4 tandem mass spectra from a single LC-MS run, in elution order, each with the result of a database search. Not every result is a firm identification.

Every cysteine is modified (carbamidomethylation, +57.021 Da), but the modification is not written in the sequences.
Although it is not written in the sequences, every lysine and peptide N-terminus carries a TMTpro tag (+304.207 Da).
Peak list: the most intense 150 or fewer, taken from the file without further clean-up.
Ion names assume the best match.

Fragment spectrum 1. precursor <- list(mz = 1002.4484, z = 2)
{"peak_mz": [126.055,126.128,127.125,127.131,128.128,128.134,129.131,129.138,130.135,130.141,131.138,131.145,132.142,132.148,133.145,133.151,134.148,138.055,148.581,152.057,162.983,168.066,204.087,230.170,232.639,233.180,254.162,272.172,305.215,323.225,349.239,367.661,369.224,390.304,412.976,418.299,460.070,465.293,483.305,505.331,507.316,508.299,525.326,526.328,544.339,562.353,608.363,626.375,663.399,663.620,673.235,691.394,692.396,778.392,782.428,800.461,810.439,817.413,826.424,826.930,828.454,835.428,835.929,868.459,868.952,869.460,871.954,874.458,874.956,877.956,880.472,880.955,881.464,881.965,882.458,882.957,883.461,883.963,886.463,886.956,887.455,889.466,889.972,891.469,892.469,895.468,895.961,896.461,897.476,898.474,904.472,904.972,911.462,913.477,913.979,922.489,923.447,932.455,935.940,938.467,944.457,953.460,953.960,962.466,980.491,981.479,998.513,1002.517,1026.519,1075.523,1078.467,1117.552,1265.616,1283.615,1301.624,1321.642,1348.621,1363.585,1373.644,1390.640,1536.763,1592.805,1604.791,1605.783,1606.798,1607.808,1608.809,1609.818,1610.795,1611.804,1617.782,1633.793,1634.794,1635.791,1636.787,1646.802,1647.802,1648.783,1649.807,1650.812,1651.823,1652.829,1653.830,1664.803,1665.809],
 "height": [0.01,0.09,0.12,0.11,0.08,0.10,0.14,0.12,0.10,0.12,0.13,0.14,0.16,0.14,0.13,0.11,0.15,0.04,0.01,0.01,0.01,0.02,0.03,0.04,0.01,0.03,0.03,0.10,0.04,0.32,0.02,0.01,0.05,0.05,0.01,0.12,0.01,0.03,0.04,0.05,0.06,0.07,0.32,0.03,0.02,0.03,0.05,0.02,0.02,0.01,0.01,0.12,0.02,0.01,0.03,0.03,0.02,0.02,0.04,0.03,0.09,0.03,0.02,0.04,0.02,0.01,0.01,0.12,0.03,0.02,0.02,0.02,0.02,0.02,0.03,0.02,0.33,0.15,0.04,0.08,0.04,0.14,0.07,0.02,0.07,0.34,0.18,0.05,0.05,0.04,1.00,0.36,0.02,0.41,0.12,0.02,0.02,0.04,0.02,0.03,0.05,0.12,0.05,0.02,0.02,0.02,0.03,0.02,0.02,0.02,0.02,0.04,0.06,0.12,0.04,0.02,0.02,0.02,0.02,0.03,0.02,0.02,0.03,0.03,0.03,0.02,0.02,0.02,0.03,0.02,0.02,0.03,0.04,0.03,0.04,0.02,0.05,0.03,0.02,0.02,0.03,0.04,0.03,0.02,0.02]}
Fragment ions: [(272.172, "y2+"), (525.326, "y4+"), (418.299, "b1+"), (505.331, "b2+"), (562.353, "b3+"), (691.394, "b4+"), (828.454, "b5+"), (254.162, "y2-H2O+"), (507.316, "y4-H2O+"), (508.299, "y4-NH3+"), (608.363, "y5-H3PO4+"), (782.428, "y7-H3PO4+"), (911.462, "y8-H3PO4+"), (1078.467, "y9-H3PO4+"), (544.339, "b3-H2O+"), (810.439, "b5-H2O+"), (897.476, "b6-H3PO4+"), (1026.519, "b7-H3PO4+"), (390.304, "a1+"), (663.399, "a4+"), (800.461, "a5+"), (953.460, "precursor-H3PO4++"), (305.215, "whole tag"), (126.128, "reporter"), (127.125, "reporter"), (127.131, "reporter"), (128.128, "reporter"), (128.134, "reporter"), (129.131, "reporter"), (129.138, "reporter"), (130.135, "reporter"), (130.141, "reporter"), (131.138, "reporter"), (131.145, "reporter"), (132.142, "reporter"), (132.148, "reporter"), (133.145, "reporter"), (133.151, "reporter"), (134.148, "reporter"), (526.328, "y4+ iso1"), (692.396, "b4+ iso1"), (898.474, "b6-H3PO4+ iso1"), (953.960, "precursor-H3PO4++ iso1")]
Plausible peptides:
- LSGEHS[+79.9663]ESST[+79.9663]PRPR (fair)
- LSGEHS[+79.9663]ESS[+79.9663]TPRPR (speculative)
- LSGEHS[+79.9663]ES[+79.9663]STPRPR (speculative)
Source protein: Pogo transposable element with ZNF domain (POGZ, Q7Z3K3); Measured neutral mass: 2002.882 Da

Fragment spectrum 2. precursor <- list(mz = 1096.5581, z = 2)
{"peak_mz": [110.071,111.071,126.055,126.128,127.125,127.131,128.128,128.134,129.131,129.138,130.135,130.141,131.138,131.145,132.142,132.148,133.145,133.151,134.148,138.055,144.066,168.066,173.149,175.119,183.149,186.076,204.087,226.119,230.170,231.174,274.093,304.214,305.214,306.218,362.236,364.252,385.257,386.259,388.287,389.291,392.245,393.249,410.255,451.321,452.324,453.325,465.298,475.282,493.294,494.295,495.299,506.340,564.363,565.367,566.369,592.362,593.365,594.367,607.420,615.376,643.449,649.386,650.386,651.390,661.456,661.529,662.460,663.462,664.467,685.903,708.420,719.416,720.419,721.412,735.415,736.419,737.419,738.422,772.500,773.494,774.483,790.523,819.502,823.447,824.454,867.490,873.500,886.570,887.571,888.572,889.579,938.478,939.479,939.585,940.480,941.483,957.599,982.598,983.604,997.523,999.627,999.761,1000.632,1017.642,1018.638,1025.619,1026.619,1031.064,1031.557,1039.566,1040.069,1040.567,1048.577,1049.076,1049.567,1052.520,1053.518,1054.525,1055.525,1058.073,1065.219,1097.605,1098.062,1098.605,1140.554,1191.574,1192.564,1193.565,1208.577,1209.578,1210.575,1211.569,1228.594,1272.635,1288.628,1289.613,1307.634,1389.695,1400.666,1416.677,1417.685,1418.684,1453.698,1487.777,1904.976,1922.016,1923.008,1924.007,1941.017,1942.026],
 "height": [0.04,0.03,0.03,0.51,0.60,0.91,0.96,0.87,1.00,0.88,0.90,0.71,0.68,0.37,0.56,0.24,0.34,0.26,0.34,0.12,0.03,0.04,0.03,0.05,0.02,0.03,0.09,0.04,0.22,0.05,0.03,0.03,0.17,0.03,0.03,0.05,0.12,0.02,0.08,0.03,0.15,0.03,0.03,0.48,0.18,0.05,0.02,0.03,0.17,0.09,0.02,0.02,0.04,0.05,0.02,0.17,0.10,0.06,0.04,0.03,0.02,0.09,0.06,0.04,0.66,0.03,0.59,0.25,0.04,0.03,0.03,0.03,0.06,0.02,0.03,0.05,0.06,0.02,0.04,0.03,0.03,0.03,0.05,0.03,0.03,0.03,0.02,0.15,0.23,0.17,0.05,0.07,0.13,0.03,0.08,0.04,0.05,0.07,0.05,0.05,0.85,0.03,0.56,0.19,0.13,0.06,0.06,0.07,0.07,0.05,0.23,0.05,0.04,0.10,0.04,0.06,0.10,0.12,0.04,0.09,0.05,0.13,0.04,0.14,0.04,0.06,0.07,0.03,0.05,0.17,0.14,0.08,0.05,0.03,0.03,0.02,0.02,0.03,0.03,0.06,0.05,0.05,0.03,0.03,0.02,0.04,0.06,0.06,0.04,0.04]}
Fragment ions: [(451.321, "y1+"), (661.456, "y3+"), (886.570, "y5+"), (392.245, "b1+"), (493.294, "b2+"), (592.362, "b3+"), (649.386, "b4+"), (736.419, "b5+"), (823.447, "b6+"), (938.478, "b7+"), (1052.520, "b8+"), (643.449, "y3-H2O+"), (475.282, "b2-H2O+"), (1208.577, "b10-H3PO4+"), (364.252, "a1+"), (465.298, "a2+"), (564.363, "a3+"), (708.420, "a5+"), (305.214, "whole tag"), (126.128, "reporter"), (127.125, "reporter"), (127.131, "reporter"), (128.128, "reporter"), (128.134, "reporter"), (129.131, "reporter"), (129.138, "reporter"), (130.135, "reporter"), (130.141, "reporter"), (131.138, "reporter"), (131.145, "reporter"), (132.142, "reporter"), (132.148, "reporter"), (133.145, "reporter"), (133.151, "reporter"), (134.148, "reporter"), (306.218, "whole tag iso1"), (393.249, "b1+ iso1"), (452.324, "y1+ iso1"), (453.325, "y1+ iso2"), (494.295, "b2+ iso1"), (495.299, "b2+ iso2"), (593.365, "b3+ iso1"), (594.367, "b3+ iso2"), (650.386, "b4+ iso1"), (651.390, "b4+ iso2"), (824.454, "b6+ iso1")]
Plausible peptides:
- STVGSSDNSS[+79.9663]PQPLK (good)
- STVGSSDNS[+79.9663]SPQPLK (speculative)
Precursor error: -0.1 ppm; Source protein: Doublecortin domain-containing protein 2 (DCDC2, Q9UHG0); Measured neutral mass: 2191.102 Da

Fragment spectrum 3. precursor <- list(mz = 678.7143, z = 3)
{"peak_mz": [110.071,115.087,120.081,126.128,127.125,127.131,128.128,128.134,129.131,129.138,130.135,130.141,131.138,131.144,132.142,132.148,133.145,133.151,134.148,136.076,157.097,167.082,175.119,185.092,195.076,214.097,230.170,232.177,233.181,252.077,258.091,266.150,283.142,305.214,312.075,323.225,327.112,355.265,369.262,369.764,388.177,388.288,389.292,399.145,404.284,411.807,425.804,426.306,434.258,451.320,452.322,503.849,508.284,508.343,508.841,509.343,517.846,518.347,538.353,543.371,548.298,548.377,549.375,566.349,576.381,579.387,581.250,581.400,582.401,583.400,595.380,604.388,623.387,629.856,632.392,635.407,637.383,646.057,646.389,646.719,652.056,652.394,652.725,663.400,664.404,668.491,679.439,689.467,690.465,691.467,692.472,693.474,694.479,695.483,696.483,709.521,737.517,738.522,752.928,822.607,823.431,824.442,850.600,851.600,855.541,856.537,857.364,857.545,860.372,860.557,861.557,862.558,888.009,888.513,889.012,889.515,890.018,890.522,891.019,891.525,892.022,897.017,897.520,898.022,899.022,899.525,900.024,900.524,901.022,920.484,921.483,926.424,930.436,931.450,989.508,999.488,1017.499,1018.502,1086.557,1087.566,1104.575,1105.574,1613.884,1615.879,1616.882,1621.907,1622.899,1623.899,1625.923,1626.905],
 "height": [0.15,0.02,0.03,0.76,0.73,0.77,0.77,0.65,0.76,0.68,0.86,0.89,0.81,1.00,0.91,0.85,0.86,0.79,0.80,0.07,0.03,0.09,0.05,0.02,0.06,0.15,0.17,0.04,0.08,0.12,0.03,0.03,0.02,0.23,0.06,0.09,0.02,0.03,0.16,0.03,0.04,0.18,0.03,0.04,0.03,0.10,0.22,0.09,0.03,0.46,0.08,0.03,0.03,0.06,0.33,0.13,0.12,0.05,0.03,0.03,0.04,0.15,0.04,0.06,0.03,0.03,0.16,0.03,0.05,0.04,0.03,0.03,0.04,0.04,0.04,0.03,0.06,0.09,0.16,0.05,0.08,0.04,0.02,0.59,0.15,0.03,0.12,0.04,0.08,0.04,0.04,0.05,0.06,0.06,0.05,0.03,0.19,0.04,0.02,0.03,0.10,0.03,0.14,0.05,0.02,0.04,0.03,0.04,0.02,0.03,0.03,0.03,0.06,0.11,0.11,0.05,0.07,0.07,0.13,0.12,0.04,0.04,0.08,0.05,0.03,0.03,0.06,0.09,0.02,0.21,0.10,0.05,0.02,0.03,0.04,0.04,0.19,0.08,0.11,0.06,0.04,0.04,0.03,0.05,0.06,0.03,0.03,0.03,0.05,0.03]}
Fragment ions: [(451.320, "y1+"), (566.349, "y2+"), (663.400, "y3+"), (823.431, "y4+"), (920.484, "y5+"), (737.517, "b1+"), (369.262, "b1++"), (850.600, "b2+"), (425.804, "b2++"), (989.508, "y6-H3PO4+"), (1086.557, "y7-H3PO4+"), (508.841, "b4-H3PO4++"), (637.383, "b6-H3PO4++"), (709.521, "a1+"), (822.607, "a2+"), (646.057, "precursor-H3PO4+++"), (305.214, "whole tag"), (126.128, "reporter"), (127.125, "reporter"), (127.131, "reporter"), (128.128, "reporter"), (128.134, "reporter"), (129.131, "reporter"), (129.138, "reporter"), (130.135, "reporter"), (130.141, "reporter"), (131.138, "reporter"), (131.144, "reporter"), (132.142, "reporter"), (132.148, "reporter"), (133.145, "reporter"), (133.151, "reporter"), (134.148, "reporter"), (369.764, "b1++ iso1"), (426.306, "b2++ iso1"), (452.322, "y1+ iso1"), (509.343, "b4-H3PO4++ iso1"), (646.389, "precursor-H3PO4+++ iso1"), (646.719, "precursor-H3PO4+++ iso2"), (664.404, "y3+ iso1"), (738.522, "b1+ iso1"), (851.600, "b2+ iso1"), (921.483, "y5+ iso1"), (1087.566, "y7-H3PO4+ iso1")]
Plausible peptides:
- KLPS[+79.9663]PCPDK (firm)
Precursor error: +0.4 ppm; Source protein: Separin (ESPL1, Q14674); Measured neutral mass: 2033.121 Da

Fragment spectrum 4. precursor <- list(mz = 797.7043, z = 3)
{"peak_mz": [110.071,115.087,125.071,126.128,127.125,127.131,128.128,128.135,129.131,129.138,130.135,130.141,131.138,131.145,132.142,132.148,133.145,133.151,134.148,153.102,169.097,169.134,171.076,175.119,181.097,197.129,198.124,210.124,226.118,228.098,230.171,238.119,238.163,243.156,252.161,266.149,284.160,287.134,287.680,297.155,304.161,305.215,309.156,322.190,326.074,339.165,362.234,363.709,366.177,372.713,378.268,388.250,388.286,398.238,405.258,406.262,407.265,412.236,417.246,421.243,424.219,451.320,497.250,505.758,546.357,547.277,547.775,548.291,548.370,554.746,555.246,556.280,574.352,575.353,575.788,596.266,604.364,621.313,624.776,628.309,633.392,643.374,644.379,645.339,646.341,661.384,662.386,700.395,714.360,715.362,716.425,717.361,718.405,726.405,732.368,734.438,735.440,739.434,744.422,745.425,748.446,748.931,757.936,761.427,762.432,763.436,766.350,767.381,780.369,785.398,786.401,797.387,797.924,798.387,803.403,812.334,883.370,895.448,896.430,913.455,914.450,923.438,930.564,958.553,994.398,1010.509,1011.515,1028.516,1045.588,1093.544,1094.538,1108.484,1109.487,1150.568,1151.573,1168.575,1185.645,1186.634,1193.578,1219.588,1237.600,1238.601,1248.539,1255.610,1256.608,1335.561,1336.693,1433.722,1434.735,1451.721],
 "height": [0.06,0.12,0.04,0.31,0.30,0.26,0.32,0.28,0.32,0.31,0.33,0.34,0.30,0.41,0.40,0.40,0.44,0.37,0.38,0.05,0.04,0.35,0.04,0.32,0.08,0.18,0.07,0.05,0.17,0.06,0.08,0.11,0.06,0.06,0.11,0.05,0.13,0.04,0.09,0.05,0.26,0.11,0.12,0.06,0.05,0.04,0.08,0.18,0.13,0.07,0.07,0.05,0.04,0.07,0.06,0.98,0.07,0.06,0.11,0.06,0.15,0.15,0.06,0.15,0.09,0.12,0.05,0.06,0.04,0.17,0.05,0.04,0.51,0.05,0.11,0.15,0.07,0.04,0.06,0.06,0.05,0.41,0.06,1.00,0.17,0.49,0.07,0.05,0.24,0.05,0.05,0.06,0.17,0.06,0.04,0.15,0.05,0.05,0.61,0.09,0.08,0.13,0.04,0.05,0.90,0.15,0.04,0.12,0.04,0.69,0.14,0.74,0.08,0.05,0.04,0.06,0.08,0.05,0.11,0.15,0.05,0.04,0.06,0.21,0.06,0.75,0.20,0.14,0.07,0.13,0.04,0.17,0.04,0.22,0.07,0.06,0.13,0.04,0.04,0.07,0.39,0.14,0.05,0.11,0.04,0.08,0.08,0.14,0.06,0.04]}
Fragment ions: [(175.119, "y1+"), (304.161, "y2+"), (417.246, "y3+"), (548.291, "y4+"), (645.339, "y5+"), (812.334, "y6+"), (883.370, "y7+"), (1108.484, "y9+"), (554.746, "y9++"), (406.262, "b1+"), (574.352, "b3+"), (661.384, "b4+"), (762.432, "b5+"), (958.553, "b7+"), (1045.588, "b8+"), (287.134, "y2-NH3+"), (628.309, "y5-NH3+"), (714.360, "y6-H3PO4+"), (785.398, "y7-H3PO4+"), (913.455, "y8-H3PO4+"), (994.398, "y8-NH3+"), (1010.509, "y9-H3PO4+"), (505.758, "y9-H3PO4++"), (596.266, "y10-H3PO4++"), (1248.539, "y11-H3PO4+"), (624.776, "y11-H3PO4++"), (766.350, "y14-H3PO4++"), (643.374, "b4-H2O+"), (744.422, "b5-H2O+"), (1185.645, "b10-H3PO4+"), (378.268, "a1+"), (546.357, "a3+"), (633.392, "a4+"), (734.438, "a5+"), (930.564, "a7+"), (169.097, "internal PA"), (169.134, "internal PV-CO"), (197.129, "internal PV"), (198.124, "internal PQ-CO"), (226.118, "internal PQ"), (266.149, "internal PVS-H2O"), (284.160, "internal PVS"), (297.155, "internal PQA"), (326.074, "internal SGT[+79.9663]"), (305.215, "whole tag"), (126.128, "reporter"), (127.125, "reporter"), (127.131, "reporter"), (128.128, "reporter"), (128.135, "reporter"), (129.131, "reporter"), (129.138, "reporter"), (130.135, "reporter"), (130.141, "reporter"), (131.138, "reporter"), (131.145, "reporter"), (132.142, "reporter"), (132.148, "reporter"), (133.145, "reporter"), (133.151, "reporter"), (134.148, "reporter"), (407.265, "b1+ iso1"), (555.246, "y9++ iso1"), (575.353, "b3+ iso1"), (644.379, "b4-H2O+ iso1"), (646.341, "y5+ iso1"), (662.386, "b4+ iso1"), (715.362, "y6-H3PO4+ iso1"), (735.440, "a5+ iso1"), (745.425, "b5-H2O+ iso1"), (763.436, "b5+ iso1"), (786.401, "y7-H3PO4+ iso1"), (1011.515, "y9-H3PO4+ iso1"), (1109.487, "y9+ iso1")]
Plausible peptides:
- TPASTPVSGT[+79.9663]PQAS[+79.9663]PMIER (good)
Precursor error: -0.2 ppm; Source protein: BAR/IMD domain-containing adapter protein 2-like 1 (BAIAP2L1, Q9UHR4); Measured neutral mass: 2390.091 Da

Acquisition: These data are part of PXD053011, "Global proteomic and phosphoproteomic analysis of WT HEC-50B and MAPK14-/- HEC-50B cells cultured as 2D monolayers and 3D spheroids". The specimen is from Homo sapiens. Sample details: strain: HEC-50B; material: cells; time: 12 days culture; extract: phosphopeptides (Fe-NTA enrichment); mixed conditions: wild type and MAPK14 knockout, 2D monolayer and 3D spheroid; fraction: 4. Proteolytic enzyme: trypsin. Spectra were recorded on Orbitrap Exploris 480 using HCD fragmentation.